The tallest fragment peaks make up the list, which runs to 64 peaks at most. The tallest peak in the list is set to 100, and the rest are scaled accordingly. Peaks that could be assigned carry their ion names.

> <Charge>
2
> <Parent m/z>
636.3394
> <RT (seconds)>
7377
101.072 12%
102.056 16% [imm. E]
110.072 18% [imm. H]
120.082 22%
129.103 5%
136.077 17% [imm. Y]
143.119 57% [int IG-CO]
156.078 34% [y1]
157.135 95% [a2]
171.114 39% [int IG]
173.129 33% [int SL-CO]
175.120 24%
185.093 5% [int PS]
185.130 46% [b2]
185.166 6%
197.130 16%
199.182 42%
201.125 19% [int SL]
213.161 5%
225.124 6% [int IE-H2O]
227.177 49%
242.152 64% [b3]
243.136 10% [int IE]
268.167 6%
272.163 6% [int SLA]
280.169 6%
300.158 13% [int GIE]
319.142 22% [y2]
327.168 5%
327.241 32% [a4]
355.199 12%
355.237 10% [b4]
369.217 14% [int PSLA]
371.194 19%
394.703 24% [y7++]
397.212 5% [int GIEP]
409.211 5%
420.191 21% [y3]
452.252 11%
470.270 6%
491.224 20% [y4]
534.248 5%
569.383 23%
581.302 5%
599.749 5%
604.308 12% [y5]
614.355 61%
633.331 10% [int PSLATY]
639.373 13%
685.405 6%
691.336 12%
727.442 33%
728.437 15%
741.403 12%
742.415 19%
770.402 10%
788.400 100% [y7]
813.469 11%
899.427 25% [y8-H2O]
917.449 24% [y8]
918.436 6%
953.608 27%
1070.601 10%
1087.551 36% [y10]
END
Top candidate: AIGIEPSLATYH, probability 0.99
Modifications: none; Formula: C58H90N14O18; Monoisotopic mass: 1270.6558 Da; Mass error: +6.7 ppm; Intensity explained: 61%; Organism: Homo sapiens; Order not shown by the fragments: A1-I2, P6-S7

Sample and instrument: Organism of origin: Homo sapiens. The sample: method: Q Exactive, LC-MS/MS. Peptide fragmentation: HCD.